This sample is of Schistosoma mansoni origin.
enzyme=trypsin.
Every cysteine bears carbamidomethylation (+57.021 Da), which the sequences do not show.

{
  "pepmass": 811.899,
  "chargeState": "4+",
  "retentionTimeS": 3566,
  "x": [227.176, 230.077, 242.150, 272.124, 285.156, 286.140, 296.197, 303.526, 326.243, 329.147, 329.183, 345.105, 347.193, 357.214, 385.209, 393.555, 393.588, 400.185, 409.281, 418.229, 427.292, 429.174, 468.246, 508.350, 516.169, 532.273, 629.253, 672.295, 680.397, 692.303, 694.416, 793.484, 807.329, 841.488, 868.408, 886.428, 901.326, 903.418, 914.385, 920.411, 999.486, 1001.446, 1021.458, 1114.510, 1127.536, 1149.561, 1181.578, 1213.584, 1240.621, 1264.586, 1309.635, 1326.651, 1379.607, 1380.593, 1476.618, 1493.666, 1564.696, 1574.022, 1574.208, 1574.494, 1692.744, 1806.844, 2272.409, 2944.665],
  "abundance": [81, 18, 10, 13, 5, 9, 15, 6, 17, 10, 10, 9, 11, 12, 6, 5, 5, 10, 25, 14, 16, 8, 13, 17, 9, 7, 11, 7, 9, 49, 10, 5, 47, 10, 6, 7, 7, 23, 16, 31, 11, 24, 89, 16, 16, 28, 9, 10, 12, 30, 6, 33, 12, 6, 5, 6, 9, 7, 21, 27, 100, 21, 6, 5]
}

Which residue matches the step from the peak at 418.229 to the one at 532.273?
For a gap of 114.044, the match is asparagine (N), with residue mass 114.043.

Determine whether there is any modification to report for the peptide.
No reportable modification.

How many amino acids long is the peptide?
31 residues in total.

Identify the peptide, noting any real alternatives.
- ILVTVDGLNDDGNLIGAANDDKTLDCNAEAK, 0.99

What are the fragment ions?
227.176 b2
230.077 internal ND
242.150 internal IGA
272.124 internal VDG
285.156 internal GLN
286.140 internal DGL
326.243 b3
329.183 y3-H2O
345.105 internal NDD
347.193 y3
385.209 internal VDGL
400.185 internal DGLN
409.281 b4-H2O
418.229 y4
427.292 b4
508.350 b5-H2O
532.273 y5
680.397 b7-H2O
692.303 y6
793.484 b8-H2O
807.329 y7
903.418 y17²⁺
920.411 y8
1021.458 y9
1149.561 y10
1264.586 y11
1309.635 b13-NH3
1326.651 b13
1379.607 y12
1476.618 y13-NH3
1493.666 y13
1564.696 y14
1692.744 y16